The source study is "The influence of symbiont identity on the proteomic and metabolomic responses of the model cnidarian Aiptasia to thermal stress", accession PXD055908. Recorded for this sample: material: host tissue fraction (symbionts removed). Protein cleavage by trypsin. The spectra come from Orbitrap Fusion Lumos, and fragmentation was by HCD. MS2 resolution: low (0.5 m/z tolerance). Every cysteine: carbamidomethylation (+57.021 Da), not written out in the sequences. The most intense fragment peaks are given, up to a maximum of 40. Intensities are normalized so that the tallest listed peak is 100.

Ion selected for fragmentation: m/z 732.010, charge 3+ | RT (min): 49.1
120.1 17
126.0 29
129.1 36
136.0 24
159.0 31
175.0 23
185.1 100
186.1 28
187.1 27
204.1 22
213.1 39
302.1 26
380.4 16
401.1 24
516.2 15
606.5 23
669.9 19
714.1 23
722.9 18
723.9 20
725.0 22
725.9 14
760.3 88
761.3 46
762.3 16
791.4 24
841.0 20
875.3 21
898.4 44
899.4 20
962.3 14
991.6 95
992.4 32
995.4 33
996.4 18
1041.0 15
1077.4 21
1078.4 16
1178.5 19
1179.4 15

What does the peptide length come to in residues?
The peptide has 19 residues.

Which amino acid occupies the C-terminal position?
The residue is arginine (R).

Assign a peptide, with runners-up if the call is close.
LVSVDVDQCTSDDPCSLKR
Match confidence: 0.99
Other contenders: none

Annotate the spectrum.
175.0 (y1), 760.3 (y6), 875.3 (y7), 1077.4 (y9), 1178.5 (y10), 669.9 (y11(2+)), 791.4 (y13(2+)), 841.0 (y14(2+)), 898.4 (y15(2+)), 991.6 (y17(2+)), 1041.0 (y18(2+)), 213.1 (b2), 185.1 (a2), 761.3 (y6 M+1), 1078.4 (y9 M+1), 1179.4 (y10 M+1)

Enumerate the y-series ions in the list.
y1, y6, y7, y9, y10, y11, y13, y14, y15, y17 and y18.

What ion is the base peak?
The peak at m/z 185.1 comes from a2, that is, the first 2 residues (LV), charge 1+, minus CO.